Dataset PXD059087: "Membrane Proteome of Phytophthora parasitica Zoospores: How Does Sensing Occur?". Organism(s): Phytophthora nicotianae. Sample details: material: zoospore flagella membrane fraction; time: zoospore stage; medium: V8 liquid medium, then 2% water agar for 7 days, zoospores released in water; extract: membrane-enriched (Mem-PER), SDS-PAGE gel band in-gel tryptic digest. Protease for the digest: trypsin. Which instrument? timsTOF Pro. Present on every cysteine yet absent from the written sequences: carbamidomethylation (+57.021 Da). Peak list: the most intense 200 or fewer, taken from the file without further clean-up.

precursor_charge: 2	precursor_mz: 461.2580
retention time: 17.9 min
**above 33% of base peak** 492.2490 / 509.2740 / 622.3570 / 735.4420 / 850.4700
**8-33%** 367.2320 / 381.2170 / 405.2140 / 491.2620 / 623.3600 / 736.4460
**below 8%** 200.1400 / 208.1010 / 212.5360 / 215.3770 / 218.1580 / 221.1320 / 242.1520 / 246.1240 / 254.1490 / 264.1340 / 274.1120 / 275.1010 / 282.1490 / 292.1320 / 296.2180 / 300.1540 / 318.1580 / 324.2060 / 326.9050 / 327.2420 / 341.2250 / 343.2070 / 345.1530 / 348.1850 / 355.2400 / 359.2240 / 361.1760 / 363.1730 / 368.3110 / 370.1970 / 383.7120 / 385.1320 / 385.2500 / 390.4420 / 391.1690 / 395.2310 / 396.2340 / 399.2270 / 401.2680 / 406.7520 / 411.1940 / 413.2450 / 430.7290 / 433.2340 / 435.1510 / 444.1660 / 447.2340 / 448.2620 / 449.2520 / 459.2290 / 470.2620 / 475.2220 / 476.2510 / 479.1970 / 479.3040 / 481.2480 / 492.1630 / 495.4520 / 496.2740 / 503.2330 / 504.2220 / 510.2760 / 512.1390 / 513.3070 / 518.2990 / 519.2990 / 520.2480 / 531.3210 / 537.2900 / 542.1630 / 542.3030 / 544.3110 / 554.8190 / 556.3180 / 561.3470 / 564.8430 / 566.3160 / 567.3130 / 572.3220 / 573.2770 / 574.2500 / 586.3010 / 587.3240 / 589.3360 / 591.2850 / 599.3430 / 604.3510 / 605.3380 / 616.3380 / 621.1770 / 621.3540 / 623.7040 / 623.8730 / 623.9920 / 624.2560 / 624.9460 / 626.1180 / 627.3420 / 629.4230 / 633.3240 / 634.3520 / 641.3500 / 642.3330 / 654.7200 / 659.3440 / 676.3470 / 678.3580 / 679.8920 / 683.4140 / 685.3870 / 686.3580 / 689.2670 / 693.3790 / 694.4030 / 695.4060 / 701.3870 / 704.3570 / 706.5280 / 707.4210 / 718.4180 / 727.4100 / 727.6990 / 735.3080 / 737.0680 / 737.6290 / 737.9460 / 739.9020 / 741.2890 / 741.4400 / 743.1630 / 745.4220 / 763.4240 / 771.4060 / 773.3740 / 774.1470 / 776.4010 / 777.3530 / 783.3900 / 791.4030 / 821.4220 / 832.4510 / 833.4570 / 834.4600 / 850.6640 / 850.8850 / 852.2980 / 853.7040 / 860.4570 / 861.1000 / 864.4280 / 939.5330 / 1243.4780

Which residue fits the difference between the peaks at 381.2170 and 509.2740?
Here the gap is 128.0570, a match for glutamine (Q) with its residue mass of 128.0586.

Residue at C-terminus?
Residue: lysine (K).

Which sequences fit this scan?
ADLIQYAK, probability 0.99

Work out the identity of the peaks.
y3 at 381.2170; y4 at 509.2740; y5 at 622.3570; y6 at 735.4420; y7 at 850.4700; b3 at 300.1540; b4 at 413.2450; b6 at 704.3570; y2-H2O at 200.1400; y4-H2O at 491.2620; y4-NH3 at 492.2490; y5-NH3 at 605.3380; y6-NH3 at 718.4180; y7-H2O at 832.4510; b3-H2O at 282.1490; b4-H2O at 395.2310; b6-H2O at 686.3580; internal-IQ at 242.1520; internal-QY-CO at 264.1340; internal-QY at 292.1320; internal-IQY at 405.2140; internal-DLIQ at 470.2620; internal-IQYA at 476.2510; internal-LIQY at 518.2990; b4-H2O iso1 at 396.2340; y4 iso1 at 510.2760; internal-LIQY iso1 at 519.2990; y5 iso1 at 623.3600; y6 iso1 at 736.4460; y7-H2O iso1 at 833.4570; y7-H2O iso2 at 834.4600

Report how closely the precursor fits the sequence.
The theoretical m/z is 461.2556, which gives an error of +5.1 ppm.

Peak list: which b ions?
b3, b4 and b6.